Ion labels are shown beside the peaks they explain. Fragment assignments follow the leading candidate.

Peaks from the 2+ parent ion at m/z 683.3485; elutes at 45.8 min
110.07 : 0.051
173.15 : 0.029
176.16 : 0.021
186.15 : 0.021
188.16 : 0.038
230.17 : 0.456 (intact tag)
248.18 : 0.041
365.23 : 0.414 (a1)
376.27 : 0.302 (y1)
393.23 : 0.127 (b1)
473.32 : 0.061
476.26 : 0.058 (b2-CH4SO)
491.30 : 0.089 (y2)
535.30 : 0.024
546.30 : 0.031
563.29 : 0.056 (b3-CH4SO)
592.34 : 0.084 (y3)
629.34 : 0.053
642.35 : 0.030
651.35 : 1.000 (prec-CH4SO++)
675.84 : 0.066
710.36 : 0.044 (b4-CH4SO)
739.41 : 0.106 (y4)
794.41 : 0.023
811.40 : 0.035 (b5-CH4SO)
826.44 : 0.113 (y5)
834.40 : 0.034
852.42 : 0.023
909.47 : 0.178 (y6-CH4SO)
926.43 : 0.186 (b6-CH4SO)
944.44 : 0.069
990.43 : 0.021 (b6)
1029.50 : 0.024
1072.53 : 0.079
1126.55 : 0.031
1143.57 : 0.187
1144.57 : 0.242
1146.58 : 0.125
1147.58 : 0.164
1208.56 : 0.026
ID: [TMT6plex]-YM[Oxidation]SFTDK[TMT6plex]
Confidence: 99%
Close rivals: none close
Calculated mass: 1364.7052 Da; Share of listed intensity explained: 69%; Bonds covered: 6 of 6; Organism: Mus musculus; Neutral mass: 1364.682 Da

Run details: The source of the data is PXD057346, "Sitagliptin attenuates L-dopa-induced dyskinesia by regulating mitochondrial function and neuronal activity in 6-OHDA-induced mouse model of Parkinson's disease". Origin (species): Mus musculus. Experimental condition: run type: fraction series; material: striatum; mixed conditions: vehicle + L-dopa and sitagliptin + L-dopa; fraction: fraction 01. The sample was digested using trypsin. Run on Orbitrap Exploris 240, fragmented with HCD.